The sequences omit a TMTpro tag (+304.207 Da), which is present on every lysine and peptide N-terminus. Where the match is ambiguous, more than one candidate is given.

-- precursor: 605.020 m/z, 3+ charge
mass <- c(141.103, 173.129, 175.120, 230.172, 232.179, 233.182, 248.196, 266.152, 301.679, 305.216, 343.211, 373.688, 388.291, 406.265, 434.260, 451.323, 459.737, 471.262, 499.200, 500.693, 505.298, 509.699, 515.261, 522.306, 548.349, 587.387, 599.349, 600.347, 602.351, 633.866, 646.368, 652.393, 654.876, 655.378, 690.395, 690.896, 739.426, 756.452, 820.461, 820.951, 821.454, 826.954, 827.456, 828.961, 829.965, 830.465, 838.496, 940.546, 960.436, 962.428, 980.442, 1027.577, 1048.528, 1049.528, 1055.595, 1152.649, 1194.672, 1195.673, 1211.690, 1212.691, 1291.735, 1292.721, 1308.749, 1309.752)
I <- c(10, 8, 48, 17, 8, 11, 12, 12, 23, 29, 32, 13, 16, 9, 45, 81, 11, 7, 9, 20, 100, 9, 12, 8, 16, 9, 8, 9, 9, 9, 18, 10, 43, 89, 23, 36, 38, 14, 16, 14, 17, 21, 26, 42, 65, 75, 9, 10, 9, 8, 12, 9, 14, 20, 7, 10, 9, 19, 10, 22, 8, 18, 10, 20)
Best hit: EAPPASTVSGIRPAR (0.99)
PTMs: only the fixed ones; Chemical formula: C72[13C]7H134N22[15N]2O24; Bonds covered: 7 of 14; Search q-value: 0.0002; Source protein: Oxidation resistance protein 1 (Oxr1, Q4KMM3); Protein's organism: Mus musculus; Observed mass: 1812.038 Da; Stretches of unproven order: P4-A5, S6-V8, S9-R12, P13-A14
Marked peaks:
y1	175.120
internal APP	266.152
cleaved tag	305.216
y3	343.211
a1	406.265
b1	434.260
b2	505.298
y10^2	522.306
b3	602.351
y13-NH3^2	646.368
y6-NH3	652.393
y13^2	654.876
y14^2	690.395
y14^2+i	690.896
y7-NH3	739.426
y7	756.452
y8-NH3	838.496
y12-NH3	1194.672
y12	1211.690
y13	1308.749

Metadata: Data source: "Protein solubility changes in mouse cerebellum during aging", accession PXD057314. The sample under study is from Mus musculus. Sample details: run type: fraction series; material: cerebellum; fraction: 54. The enzyme used for digestion was trypsin. Fragment spectra were generated by HCD and measured on Orbitrap Exploris 480.